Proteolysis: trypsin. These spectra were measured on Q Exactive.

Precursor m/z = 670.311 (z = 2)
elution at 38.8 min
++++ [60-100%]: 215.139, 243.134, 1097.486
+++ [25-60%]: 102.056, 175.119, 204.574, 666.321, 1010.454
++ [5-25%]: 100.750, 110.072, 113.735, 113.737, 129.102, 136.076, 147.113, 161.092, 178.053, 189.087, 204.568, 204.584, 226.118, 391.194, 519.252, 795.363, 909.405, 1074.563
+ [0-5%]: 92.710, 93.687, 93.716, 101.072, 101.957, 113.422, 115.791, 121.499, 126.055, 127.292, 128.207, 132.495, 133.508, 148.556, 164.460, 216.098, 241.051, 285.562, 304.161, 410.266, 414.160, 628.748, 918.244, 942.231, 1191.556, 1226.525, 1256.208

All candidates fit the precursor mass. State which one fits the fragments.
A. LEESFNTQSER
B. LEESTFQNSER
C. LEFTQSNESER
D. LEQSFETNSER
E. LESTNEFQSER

Pick E, LESTNEFQSER. The matched b and y ions number 7 for A, 6 for B, 6 for C, 6 for D and 11 for E.

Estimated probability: 99%
Matched peaks:
101.072 immonium Q
102.056 immonium E
161.092 int. ST-CO
175.119 y1
189.087 int. ST
215.139 a2
216.098 int. TN
243.134 b2
304.161 y2
391.194 y3
519.252 y4
666.321 y5
795.363 y6
909.405 y7
1010.454 y8
1097.486 y9
1226.525 y10